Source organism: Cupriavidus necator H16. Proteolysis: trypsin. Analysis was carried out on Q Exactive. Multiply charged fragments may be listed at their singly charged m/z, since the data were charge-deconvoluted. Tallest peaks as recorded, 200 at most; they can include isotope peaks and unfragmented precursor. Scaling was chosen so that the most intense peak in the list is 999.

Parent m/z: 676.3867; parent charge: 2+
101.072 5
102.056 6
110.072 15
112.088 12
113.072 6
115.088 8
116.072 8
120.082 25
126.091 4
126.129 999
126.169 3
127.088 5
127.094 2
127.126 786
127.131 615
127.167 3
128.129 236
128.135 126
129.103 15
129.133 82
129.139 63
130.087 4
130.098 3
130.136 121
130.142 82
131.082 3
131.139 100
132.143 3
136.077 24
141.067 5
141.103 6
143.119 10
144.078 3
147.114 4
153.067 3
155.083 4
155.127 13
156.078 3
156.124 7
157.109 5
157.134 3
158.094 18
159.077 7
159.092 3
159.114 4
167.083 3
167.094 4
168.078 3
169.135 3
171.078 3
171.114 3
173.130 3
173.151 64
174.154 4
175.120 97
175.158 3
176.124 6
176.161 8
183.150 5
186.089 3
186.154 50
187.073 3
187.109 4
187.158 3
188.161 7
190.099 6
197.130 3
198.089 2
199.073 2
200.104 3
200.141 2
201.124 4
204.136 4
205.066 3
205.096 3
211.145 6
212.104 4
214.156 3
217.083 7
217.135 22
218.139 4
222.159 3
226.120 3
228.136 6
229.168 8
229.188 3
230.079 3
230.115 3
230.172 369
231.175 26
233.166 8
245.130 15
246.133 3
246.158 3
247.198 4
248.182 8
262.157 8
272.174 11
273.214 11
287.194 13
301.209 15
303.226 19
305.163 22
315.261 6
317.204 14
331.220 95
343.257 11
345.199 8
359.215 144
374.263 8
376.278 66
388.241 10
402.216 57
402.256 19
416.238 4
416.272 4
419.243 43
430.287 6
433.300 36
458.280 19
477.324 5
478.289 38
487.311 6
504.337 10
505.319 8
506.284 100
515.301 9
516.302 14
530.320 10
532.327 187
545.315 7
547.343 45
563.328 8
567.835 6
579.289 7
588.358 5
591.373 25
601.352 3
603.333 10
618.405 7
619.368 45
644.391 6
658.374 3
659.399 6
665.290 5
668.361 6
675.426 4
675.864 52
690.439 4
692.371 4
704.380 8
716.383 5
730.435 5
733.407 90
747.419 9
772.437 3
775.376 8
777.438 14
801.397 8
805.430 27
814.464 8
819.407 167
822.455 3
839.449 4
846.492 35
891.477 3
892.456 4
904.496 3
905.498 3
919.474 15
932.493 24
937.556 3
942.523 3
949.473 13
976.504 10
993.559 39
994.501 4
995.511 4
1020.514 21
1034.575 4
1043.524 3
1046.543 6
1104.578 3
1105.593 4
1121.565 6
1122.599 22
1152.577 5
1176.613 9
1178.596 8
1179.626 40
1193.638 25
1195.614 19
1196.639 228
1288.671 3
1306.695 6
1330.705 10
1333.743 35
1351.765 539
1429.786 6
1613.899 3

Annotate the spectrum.
mz,ion
376.278,y1 +K(+229.16)
433.300,y2 +G
547.343,y3 +N
733.407,y5 +GE
846.492,y6 +I
993.559,y7 +F
359.215,b1 +(+229.16)-E
506.284,b2 +F
619.368,b3 +I
805.430,b5 +GE
919.474,b6 +N
976.504,b7 +G
416.272,y2-NH3
530.320,y3-NH3
716.383,y5-NH3
601.352,b3-H2O
658.374,b4-H2O
331.220,a1
478.289,a2
591.373,a3
777.438,a5
891.477,a6
1351.765,parent
102.056,immonium E
120.082,immonium F
230.172,tag ion
126.129,tag reporter
127.126,tag reporter
127.131,tag reporter
128.129,tag reporter
128.135,tag reporter
129.133,tag reporter
129.139,tag reporter
130.136,tag reporter
130.142,tag reporter
131.139,tag reporter
132.143,tag reporter isotope
231.175,tag ion isotope

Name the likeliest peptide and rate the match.
(+229.16)-EFIGENGK(+229.16) [high, 99%]

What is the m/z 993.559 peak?
The ion y7 accounts for m/z 993.559: the last 7 residues (FIGENGK), charge 1+.

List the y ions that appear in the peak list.
y1, y2, y3, y5, y6 and y7.

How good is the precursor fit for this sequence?
Calc. m/z 676.3847, error +2.9 ppm.